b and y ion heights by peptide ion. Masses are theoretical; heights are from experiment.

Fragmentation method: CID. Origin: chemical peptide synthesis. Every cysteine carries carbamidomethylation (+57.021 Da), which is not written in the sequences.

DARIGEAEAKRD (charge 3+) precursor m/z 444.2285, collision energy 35
187.071	8	b2
245.143	55	y4(2+)
290.146	12	y2
309.664	5	y5(2+)
321.664	3	b6(2+)
343.172	10	b3
345.182	100	y6(2+)
357.182	8	b7(2+)
409.704	5	y7(2+)
418.241	33	y3
421.704	8	b8(2+)
456.257	28	b4
489.278	58	y4
494.757	12	y9(2+)
513.278	10	b5
572.807	8	y10(2+)
599.320	3	b11(2+)
608.326	5	y11(2+)
618.321	20	y5
642.321	65	b6
689.358	8	y6
713.358	20	b7
842.400	18	b8

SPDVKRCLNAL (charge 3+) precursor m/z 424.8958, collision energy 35
132.102	5	y1
185.092	4	b2
203.139	3	y2
300.119	4	b3
399.187	2	b4
478.753	2	b8(2+)
487.284	9	y8(2+)
527.282	9	b5
535.774	7	b9(2+)
544.798	38	y9(2+)
571.293	100	b10(2+)
593.324	8	y10(2+)

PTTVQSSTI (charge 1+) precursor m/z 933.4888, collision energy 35
300.155	4	b3
399.224	24	b4
407.214	1	y4
527.282	100	b5
535.272	56	y5
614.314	53	b6
634.341	15	y6
701.346	38	b7
735.388	9	y7
802.394	51	b8
836.436	3	y8

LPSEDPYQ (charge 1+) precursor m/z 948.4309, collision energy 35
298.176	1	b3
310.140	5	y2
407.193	43	y3
427.219	5	b4
522.219	16	y4
542.246	100	b5
639.298	4	b6
651.262	2	y5
738.294	3	y6
802.362	43	b7
835.347	27	y7

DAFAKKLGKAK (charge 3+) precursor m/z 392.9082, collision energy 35
147.113	3	y1
173.626	2	y3(2+)
187.071	6	b2
218.150	1	y2
258.679	5	y5(2+)
322.726	3	y6(2+)
331.187	7	b6(2+)
334.140	3	b3
346.245	3	y3
386.774	100	y7(2+)
403.266	6	y4
405.177	2	b4
416.240	2	b8(2+)
422.292	11	y8(2+)
480.287	9	b9(2+)
495.827	51	y9(2+)
515.806	7	b10(2+)
516.350	11	y5
531.345	6	y10(2+)
533.272	1	b5
644.445	2	y6
661.367	2	b6

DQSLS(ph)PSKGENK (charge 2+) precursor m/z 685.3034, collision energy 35
244.093	8	b2
261.156	16	y2
331.125	5	b3
390.198	1	y3
444.209	1	b4
447.220	31	y4
462.197	3	b8(2+)
463.703	2	y8(2+)
490.708	2	b9(2+)
520.245	6	y9(2+)
555.229	5	b10(2+)
563.761	33	y10(2+)
575.315	9	y5
611.207	4	b5
612.251	19	b11(2+)
627.790	100	y11(2+)
662.347	8	y6
708.260	1	b6
759.400	34	y7
923.387	12	b8
926.398	10	y8
980.408	2	b9
1039.482	4	y9
1109.451	12	b10
1126.514	10	y10
1223.494	5	b11

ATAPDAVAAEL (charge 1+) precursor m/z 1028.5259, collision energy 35
626.314	19	b7
697.352	62	b8
768.389	40	b9
785.404	33	y8
897.431	100	b10
957.489	54	y10

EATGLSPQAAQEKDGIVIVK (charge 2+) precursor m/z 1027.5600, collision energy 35
359.156	15	b4
458.334	13	y4
472.240	6	b5
559.272	10	b6
564.835	4	y10(2+)
571.418	4	y5
600.353	2	y11(2+)
628.439	52	y6
635.872	4	y12(2+)
656.325	2	b7
713.844	6	b14(2+)
742.355	6	b15(2+)
743.466	13	y7
748.428	100	y14(2+)
784.384	10	b8
791.944	71	y15(2+)
798.897	12	b16(2+)
848.486	33	y16(2+)
855.421	10	b9
871.561	23	y8
876.996	29	y17(2+)
904.973	8	b18(2+)
926.458	10	b10
927.520	50	y18(2+)
954.507	19	b19(2+)
963.039	31	y19(2+)
1000.604	27	y9
1054.516	8	b11
1128.662	21	y10
1183.559	10	b12
1199.699	35	y11
1270.737	25	y12
1311.654	6	b13
1398.795	4	y13
1426.681	44	b14
1495.848	100	y14
1582.880	27	y15
1596.786	12	b16
1695.964	15	y16
1808.939	8	b18

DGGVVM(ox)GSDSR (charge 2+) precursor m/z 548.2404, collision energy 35
173.056	2	b2
175.119	2	y1
230.077	19	b3
262.151	9	y2
329.146	32	b4
377.178	6	y3
384.171	10	y7(2+)
428.214	18	b5
433.705	6	y8(2+)
462.216	9	y9(2+)
464.210	4	y4
490.727	8	y10(2+)
521.231	41	y5
575.249	17	b6
632.271	1	b7
668.267	58	y6
719.303	3	b8
767.335	100	y7
834.330	10	b9
866.404	3	y8
921.362	2	b10